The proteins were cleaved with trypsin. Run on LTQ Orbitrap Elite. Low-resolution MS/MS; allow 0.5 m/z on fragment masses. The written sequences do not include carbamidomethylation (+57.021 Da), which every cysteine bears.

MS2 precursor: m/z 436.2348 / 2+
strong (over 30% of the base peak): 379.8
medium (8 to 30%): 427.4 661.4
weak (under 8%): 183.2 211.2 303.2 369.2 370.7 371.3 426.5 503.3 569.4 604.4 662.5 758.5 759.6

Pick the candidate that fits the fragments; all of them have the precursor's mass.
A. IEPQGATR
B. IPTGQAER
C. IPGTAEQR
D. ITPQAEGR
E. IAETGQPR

The answer is C, IPGTAEQR. Matches (b and y ions) = 2 for A, 6 for B, 9 for C, 2 for D and 2 for E.

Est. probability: 99%
Assigned peaks: 183.2 a2 | 211.2 b2 | 303.2 y2 | 369.2 b4 | 370.7 y7-H2O++ | 379.8 y7++ | 427.4 p-H2O++ | 503.3 y4 | 569.4 b6 | 661.4 y6 | 662.5 y6 13C | 758.5 y7 | 759.6 y7 13C